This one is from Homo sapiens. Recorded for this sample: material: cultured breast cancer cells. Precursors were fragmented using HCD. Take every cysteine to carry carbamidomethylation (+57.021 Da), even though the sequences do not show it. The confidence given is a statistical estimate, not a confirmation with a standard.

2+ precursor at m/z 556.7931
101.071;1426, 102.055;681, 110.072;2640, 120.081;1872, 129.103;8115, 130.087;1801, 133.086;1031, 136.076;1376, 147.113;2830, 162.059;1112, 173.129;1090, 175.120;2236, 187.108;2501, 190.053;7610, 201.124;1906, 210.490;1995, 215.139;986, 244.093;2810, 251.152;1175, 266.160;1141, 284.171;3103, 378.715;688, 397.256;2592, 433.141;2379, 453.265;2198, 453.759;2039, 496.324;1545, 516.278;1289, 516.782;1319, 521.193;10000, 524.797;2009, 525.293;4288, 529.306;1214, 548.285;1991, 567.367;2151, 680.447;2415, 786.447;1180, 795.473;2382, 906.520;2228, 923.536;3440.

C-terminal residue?
That is lysine (K).

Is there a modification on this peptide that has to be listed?
Yes: acetylation on the N-terminus and oxidation on M1.

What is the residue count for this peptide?
It has 9 residues.

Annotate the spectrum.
{"Imm-Q": 101.07, "Imm-H": 110.07, "y1-H2O": 129.10, "y1-NH3": 130.09, "y1": 147.11, "a1": 162.06, "b1": 190.05, "int. QD": 244.09, "int. LH": 251.15, "y2-H2O": 266.16, "y2": 284.17, "y3": 397.26, "b3": 433.14, "y8-H2O++": 453.27, "y8-NH3++": 453.76, "y4": 496.32, "precursor-CH4SO++": 524.80, "precursor-NH3++": 548.29, "y5": 567.37, "y6": 680.45, "y7": 795.47, "y8": 923.54}

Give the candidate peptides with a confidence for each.
(+42.01)-M(+15.99)QDLAVLHK
P(correct): 99%